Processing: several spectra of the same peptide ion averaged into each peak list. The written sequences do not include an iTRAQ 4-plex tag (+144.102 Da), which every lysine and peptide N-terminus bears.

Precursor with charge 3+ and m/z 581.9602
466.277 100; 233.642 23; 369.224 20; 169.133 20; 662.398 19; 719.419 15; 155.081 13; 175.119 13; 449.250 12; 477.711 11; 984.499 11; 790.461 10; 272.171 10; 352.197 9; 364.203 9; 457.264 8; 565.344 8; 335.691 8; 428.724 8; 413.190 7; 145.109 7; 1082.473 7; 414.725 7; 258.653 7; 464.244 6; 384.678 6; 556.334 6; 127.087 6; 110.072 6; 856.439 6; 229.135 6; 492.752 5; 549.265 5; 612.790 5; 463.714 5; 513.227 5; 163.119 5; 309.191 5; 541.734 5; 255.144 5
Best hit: RSS(+79.97)VNGEAGPVPPPR 60%; else RS(+79.97)SVNGEAGPVPPPR 40%
Source protein: EH domain-binding protein 1-like protein 1 (Ehbp1l1, Q99MS7)
Location: 1442-1456
Assignments, assuming the first:
127.087 → GP-CO internal
145.109 → intact tag
155.081 → GP internal
175.119 → y1
229.135 → b3-H3PO4²⁺
233.642 → y4²⁺
255.144 → y2-NH3
272.171 → y2
335.691 → b5-H3PO4²⁺
352.197 → y3-NH3
364.203 → b6-H3PO4²⁺
369.224 → y3
384.678 → b5²⁺
413.190 → b6²⁺
428.724 → b7-H3PO4²⁺
449.250 → y4-NH3
457.264 → b3-H3PO4
464.244 → b8-H3PO4²⁺
466.277 → y4
477.711 → b7²⁺
492.752 → b9-H3PO4²⁺
513.227 → b8²⁺
556.334 → b4-H3PO4
565.344 → y5
662.398 → y6
719.419 → y7
790.461 → y8
856.439 → b7-H3PO4
984.499 → b9-H3PO4
1082.473 → b9

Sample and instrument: Sample: Mus musculus. Method used for fragmentation: HCD.